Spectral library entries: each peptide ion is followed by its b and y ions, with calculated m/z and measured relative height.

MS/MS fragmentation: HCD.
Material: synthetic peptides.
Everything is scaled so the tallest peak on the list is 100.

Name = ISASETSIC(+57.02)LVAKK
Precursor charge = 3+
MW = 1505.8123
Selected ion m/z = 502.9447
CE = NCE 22
Ion m/z,Rel. Int.,Annotation
147.1128,2.0,y1
201.1234,18.0,b2
346.2449,1.0,y3
510.2995,2.0,y9 2+
574.8208,3.0,y10 2+
618.3369,16.0,y11 2+
653.8554,73.0,y12 2+
697.3714,100.0,y13 2+
718.4280,2.0,y6

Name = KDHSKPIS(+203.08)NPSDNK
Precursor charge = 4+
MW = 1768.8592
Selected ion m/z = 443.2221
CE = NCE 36
Ion m/z,Rel. Int.,Annotation
147.1128,25.5,y1
244.1292,41.8,b2
261.1557,79.6,y2
280.6374,44.9,y5 2+
347.1876,6.1,b6 2+
376.1827,24.5,y3
381.1881,16.3,b3
403.7296,4.1,b7 2+
463.2147,43.9,y4
468.2201,21.4,b4
560.2675,100.0,y5
596.3151,32.7,b5
674.3104,5.1,y6
806.4519,6.1,b7

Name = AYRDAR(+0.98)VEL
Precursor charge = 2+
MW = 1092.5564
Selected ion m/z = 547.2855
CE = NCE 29
Ion m/z,Rel. Int.,Annotation
132.1019,53.0,y1
235.1077,3.0,b2
261.1445,29.0,y2
360.2129,12.0,y3
367.6826,35.0,b6 2+
391.2088,8.0,b3
417.2169,9.0,b7 2+
481.7382,7.0,b8 2+
506.2358,7.0,b4
577.2729,14.0,b5
734.3580,78.0,b6
833.4265,100.0,b7
859.4632,6.0,y7
962.4690,43.0,b8

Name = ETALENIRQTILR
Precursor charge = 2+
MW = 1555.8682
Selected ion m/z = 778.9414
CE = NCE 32
Ion m/z,Rel. Int.,Annotation
175.1190,100.0,y1
231.0975,3.0,b2
288.2030,5.0,y2
302.1347,21.0,b3
401.2871,3.0,y3
450.2929,5.0,y7 2+
502.3347,4.0,y4
507.3144,47.0,y8 2+
630.3933,15.0,y5
663.8962,9.0,y11 2+
714.4201,67.0,y12 2+
927.4894,4.0,b8
1156.5957,5.0,b10
1269.6797,8.0,b11
1382.7638,30.0,b12